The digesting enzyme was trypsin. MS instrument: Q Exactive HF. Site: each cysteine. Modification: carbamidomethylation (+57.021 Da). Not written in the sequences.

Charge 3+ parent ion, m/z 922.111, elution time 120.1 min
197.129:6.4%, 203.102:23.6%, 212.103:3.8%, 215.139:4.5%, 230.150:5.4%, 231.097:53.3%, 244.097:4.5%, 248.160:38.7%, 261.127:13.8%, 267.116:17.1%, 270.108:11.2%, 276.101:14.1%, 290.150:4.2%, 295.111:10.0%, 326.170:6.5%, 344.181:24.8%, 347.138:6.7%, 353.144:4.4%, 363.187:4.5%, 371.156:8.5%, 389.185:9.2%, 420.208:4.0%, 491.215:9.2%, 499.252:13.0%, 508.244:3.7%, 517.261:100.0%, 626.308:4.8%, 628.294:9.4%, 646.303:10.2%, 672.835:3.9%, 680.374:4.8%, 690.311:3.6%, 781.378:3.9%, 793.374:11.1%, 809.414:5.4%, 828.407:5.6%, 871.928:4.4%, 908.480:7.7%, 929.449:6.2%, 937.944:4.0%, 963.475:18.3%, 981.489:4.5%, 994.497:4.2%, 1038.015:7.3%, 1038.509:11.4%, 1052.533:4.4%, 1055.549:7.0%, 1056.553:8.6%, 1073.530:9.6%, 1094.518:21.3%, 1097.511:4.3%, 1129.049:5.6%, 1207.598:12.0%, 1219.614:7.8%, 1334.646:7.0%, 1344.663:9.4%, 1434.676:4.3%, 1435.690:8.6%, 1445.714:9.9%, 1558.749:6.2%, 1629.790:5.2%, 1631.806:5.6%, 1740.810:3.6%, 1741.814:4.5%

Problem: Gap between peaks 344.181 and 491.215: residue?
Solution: The two peaks differ by 147.034; this matches methionine (M) with oxidation, residue mass 147.035.

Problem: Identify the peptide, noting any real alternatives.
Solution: TELM[Oxidation]QASLDQSVTHLMGLFEPGDTK
ID confidence: 99%

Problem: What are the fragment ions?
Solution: 203.102 = a2; 230.150 = y2-H2O; 231.097 = b2; 248.160 = y2; 261.127 = int(LM[Oxidation]); 270.108 = int(PGD); 276.101 = int(M[Oxidation]Q); 326.170 = b3-H2O; 344.181 = b3; 347.138 = int(M[Oxidation]QA); 363.187 = y3; 371.156 = int(PGDT); 389.185 = int(LM[Oxidation]Q); 420.208 = y4; 491.215 = b4; 499.252 = y5-H2O; 517.261 = y5; 628.294 = y6-H2O; 646.303 = y6; 672.835 = y12++; 690.311 = b6; 793.374 = y7; 871.928 = y16-NH3++; 937.944 = y17++; 963.475 = y9; 994.497 = y18++; 1038.015 = y19++; 1038.509 = y19++ isotope; 1073.530 = y20++; 1094.518 = y10; 1129.049 = y21-NH3++; 1207.598 = y11; 1344.663 = y12; 1445.714 = y13; 1631.806 = y15

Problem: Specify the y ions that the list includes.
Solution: y2, y3, y4, y5, y6, y7, y9, y10, y11, y12, y13, y15, y17, y18, y19 and y20.

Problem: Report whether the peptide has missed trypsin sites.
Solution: Missed sites: 0.

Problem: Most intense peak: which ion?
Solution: Ion: y5. m/z: 517.261. Corresponds to the last 5 residues (PGDTK), charge 1+.

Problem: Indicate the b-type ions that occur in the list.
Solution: b2, b3, b4 and b6.